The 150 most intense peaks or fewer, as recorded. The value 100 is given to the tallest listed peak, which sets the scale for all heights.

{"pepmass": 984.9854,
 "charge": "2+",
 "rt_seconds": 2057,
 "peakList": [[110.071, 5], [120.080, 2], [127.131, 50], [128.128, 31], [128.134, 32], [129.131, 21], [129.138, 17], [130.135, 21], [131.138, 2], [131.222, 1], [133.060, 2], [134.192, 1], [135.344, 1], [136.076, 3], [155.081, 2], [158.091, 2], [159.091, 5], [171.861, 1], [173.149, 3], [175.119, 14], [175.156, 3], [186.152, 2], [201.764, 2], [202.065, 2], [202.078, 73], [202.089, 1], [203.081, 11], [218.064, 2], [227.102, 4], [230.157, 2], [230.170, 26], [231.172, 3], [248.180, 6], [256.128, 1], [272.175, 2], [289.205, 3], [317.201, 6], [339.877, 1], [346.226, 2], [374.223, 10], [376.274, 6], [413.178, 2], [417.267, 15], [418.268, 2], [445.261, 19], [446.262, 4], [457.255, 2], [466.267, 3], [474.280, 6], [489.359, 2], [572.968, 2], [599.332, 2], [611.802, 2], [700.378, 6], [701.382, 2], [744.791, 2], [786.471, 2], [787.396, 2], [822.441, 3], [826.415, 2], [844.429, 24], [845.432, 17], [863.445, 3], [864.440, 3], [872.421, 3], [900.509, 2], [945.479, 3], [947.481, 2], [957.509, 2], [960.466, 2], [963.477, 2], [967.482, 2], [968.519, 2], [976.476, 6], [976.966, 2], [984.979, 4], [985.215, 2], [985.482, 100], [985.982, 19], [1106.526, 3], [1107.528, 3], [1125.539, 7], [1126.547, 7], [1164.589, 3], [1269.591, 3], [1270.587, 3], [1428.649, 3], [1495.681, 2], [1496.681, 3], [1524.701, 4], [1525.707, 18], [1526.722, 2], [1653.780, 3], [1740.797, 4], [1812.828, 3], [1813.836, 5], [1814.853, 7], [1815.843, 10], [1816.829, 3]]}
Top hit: (tmt)-SGAPGTYFDGSPEWIR
Conf.: confident, 99%
Calculated monoisotopic mass: 1967.9580 Da; Mass error: -0.9 ppm; Share of listed intensity explained: 53%; Precursor neutral mass: 1967.956 Da; Peptide ends: one end was not made by the enzyme; Order not shown by the fragments: P4-G5, F8-D9, G10-S11, P12-E13, W14-I15
Interpreted peaks:
- 120.080: immonium F
- 127.131: reporter
- 128.128: reporter
- 128.134: reporter
- 129.131: reporter
- 129.138: reporter
- 130.135: reporter
- 131.138: reporter
- 136.076: immonium Y
- 158.091: y1-NH3
- 159.091: immonium W
- 175.119: y1
- 230.170: cleaved tag
- 231.172: cleaved tag 13C
- 256.128: int. PGT
- 289.205: a1
- 317.201: b1
- 346.226: a2
- 374.223: b2
- 413.178: int. PEW
- 417.267: a3
- 418.268: a3 13C
- 445.261: b3
- 446.262: b3 13C
- 457.255: y3-NH3
- 474.280: y3
- 599.332: b5
- 700.378: b6
- 701.382: b6 13C
- 826.415: y7-H2O
- 844.429: y7
- 845.432: y7 13C
- 863.445: b7
- 976.476: p-NH3++
- 984.979: p++
- 1106.526: y9
- 1107.528: y9 13C
- 1125.539: b9
- 1126.547: b9 13C
- 1269.591: b11
- 1270.587: b11 13C
- 1495.681: b13
- 1496.681: b13 13C
- 1524.701: y13

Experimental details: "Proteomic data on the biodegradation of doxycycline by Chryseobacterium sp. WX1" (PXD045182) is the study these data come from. Organism: Chryseobacterium sp. P567. Recorded for this sample: strain: WX1; material: cells; time: 24 h; medium: doxycycline degradation medium. The protein sample was treated with trypsin for digestion. Acquisition details: instrument Orbitrap Exploris 480, fragmentation HCD.